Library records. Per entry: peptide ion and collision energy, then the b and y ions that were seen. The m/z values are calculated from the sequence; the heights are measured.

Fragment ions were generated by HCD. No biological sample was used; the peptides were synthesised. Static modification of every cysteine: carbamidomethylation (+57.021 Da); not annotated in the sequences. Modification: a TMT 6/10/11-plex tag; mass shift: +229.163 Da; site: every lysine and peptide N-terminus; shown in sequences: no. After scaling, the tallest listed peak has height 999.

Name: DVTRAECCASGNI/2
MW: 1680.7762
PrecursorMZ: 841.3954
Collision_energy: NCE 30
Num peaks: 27
132.102 10 y1
246.145 60 y2
303.166 10 y3
345.197 290 b1
390.198 20 y4
444.266 50 b2
451.251 80 b6++
461.235 30 y5
531.266 60 b7++
545.313 20 b3
611.281 120 b8++
621.266 20 y6
646.800 240 b9++
690.316 320 b10++
701.414 50 b4
718.827 230 b11++
772.451 30 b5
775.848 999 b12++
781.297 20 y7
901.494 80 b6
1061.525 20 b7
1137.478 20 y10
1238.525 50 y11
1292.593 70 b9
1337.594 110 y12
1379.625 30 b10
1436.646 50 b11

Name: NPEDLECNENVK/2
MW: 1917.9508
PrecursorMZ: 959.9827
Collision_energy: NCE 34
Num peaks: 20
344.213 999 b1
376.276 599 y1
441.266 20 b2
475.344 170 y2
570.308 100 b3
589.387 190 y3
685.335 609 b4
718.430 120 y4
788.380 110 y11++
798.419 150 b5
832.473 90 y5
927.462 200 b6
992.503 220 y6
1121.546 80 y7
1201.536 40 b8
1234.630 210 y8
1349.657 70 y9
1444.621 50 b10
1543.690 40 b11
1575.752 140 y11

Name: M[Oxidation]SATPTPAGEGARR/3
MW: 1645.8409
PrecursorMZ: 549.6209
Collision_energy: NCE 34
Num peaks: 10
175.119 285 y1
230.143 285 y4++
407.220 999 y8++
506.270 285 y10++
535.275 285 b3
592.313 285 y12++
635.829 285 y13++
636.322 571 b4
813.433 285 y8
834.423 143 b6